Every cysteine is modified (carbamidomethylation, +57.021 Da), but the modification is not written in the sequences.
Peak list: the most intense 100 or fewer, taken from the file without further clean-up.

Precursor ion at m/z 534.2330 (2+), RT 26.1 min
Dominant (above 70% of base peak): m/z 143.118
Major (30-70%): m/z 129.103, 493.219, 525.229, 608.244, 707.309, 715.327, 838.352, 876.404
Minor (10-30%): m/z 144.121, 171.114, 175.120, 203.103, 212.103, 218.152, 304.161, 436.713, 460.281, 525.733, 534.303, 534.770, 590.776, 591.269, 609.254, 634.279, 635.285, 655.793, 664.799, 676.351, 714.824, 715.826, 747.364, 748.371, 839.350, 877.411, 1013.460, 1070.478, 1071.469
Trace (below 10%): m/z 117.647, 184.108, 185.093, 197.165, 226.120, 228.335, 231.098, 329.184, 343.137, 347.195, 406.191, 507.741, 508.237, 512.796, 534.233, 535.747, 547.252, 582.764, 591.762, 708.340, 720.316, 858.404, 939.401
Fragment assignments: 175.120 [y1], 406.191 [y3], 493.219 [y4], 608.244 [y5], 707.309 [y6], 838.352 [y7], 939.401 [y8], 212.103 [b2-H2O], 343.137 [b3-H2O], 525.229 [precursor-H2O²⁺], 534.233 [precursor²⁺], 525.733 [precursor-H2O²⁺ 13C], 839.350 [y7 13C]
Peptide: QTMVDSACR
Confidence in the match: secure
PTMs: only the fixed ones
Monoisotopic mass: 1066.4536 Da
Matched intensity: 28%
Cleavages seen: 7 of 8
Protein: von Willebrand factor (Vwf, Q8CIZ8)
Protein's organism: Mus musculus
Observed mass: 1066.451 Da
Residues whose order the peaks leave open: A7-C8
Likely co-fragmented peptide: AVTEQGHELSNEER (3+, m/z 533.59): 171.114 [b2], 304.161 [y2], 634.279 [y5], 747.364 [y6], 876.404 [y7], 1013.460 [y8], 1070.478 [y9]

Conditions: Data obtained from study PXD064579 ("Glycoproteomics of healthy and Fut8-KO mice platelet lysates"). In terms of species, the sample is from Mus musculus. Sample conditions: material: platelet lysate; extract: HILIC glycopeptide enrichment of tryptic peptides. Cleaved with trypsin. The fragmentation method was HCD, and the measurements were made on Orbitrap Exploris 480.